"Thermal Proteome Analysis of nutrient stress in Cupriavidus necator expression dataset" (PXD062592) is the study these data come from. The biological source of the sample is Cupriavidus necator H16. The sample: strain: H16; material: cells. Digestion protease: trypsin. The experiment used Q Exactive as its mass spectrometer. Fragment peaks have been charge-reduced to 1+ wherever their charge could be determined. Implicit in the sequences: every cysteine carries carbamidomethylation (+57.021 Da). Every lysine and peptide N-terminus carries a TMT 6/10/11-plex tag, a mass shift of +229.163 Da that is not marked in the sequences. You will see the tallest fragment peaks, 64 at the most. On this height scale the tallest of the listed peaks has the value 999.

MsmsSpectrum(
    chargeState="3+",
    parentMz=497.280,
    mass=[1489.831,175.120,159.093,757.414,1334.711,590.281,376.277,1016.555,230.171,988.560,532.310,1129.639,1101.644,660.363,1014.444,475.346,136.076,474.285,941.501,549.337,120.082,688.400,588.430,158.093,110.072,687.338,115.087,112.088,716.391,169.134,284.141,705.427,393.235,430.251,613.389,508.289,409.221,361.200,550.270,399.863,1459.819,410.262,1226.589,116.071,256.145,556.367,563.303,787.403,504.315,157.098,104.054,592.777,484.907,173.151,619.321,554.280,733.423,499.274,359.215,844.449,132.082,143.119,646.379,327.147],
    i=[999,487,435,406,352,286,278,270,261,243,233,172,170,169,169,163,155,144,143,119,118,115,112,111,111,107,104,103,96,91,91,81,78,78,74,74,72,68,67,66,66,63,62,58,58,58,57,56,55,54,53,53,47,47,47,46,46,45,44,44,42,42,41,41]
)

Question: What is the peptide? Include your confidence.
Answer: {"YRPSPWLWR": "high, 99%"}

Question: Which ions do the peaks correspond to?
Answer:
- R-NH3 immonium, 112.088
- Y immonium, 136.076
- y1-NH3, 158.093
- W immonium, 159.093
- y1, 175.120
- tag ion, 230.171
- y2, 361.200
- b1, 393.235
- y3, 474.285
- b2-NH3, 532.310
- b2, 549.337
- y4, 660.363
- a4, 705.427
- b4-NH3, 716.391
- b4, 733.423
- y5, 757.414
- y6, 844.449
- y7, 941.501
- a6, 988.560
- b6, 1016.555
- a7, 1101.644
- b7, 1129.639
- precursor, 1489.831

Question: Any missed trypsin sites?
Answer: No.